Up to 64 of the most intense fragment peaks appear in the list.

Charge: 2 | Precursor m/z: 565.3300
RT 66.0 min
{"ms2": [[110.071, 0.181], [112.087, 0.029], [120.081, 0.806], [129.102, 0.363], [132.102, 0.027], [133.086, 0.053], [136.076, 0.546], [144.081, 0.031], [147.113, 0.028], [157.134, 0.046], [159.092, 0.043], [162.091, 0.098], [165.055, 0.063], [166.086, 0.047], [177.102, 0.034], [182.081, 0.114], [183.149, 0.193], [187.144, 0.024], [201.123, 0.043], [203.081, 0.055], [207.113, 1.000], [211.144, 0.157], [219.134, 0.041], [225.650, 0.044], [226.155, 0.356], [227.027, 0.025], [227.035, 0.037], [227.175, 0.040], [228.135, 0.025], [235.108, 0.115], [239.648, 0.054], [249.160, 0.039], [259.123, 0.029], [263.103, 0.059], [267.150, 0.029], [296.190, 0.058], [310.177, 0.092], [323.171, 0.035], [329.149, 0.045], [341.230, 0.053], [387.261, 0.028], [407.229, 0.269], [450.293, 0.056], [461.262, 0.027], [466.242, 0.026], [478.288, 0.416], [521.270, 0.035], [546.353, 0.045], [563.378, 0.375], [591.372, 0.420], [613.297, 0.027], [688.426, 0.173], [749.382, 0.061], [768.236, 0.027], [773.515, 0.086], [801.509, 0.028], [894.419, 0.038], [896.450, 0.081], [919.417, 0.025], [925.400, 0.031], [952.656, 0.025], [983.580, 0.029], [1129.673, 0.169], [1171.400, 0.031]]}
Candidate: RIAHIPLYF
Probability correct: 99%
PTMs: none | Calculated mass: 1128.6444 Da | Error: +0.9 ppm | Bond coverage: 6 of 8 | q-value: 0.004 | Protein: Aladin (AAAS, Q9NRG9) | Position in protein: 478-486 | Neutral mass: 1128.645 Da | Residues whose order the peaks leave open: R1-A3
Matched peaks: 120.081 imm. F, 136.076 imm. Y, 591.372 b5, 478.288 b4, 563.378 a5, 110.071 imm. H, 688.426 b6, 773.515 a7, 296.190 b5 2+, 450.293 a4, 239.648 b4 2+, 341.230 b3, 166.086 y1, 329.149 y2, 112.087 imm. R-NH3, 801.509 b7, 461.262 b4-NH3
Apparently also in the isolation window: SFFDLNPKY, charge 2, m/z 565.78; its peaks: 182.081 y1, 235.108 b2, 310.177 y2, 407.229 y3, 521.270 y4, 749.382 y6, 896.450 y7

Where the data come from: Sample: Homo sapiens. Recorded for this sample: material: lung tumor tissue; clinical group: non-small cell lung carcinoma; extract: MHC class I immunoprecipitation (W6/32), eluted peptides. Proteolytic digestion was not part of the sample preparation. Instrument | orbitrap.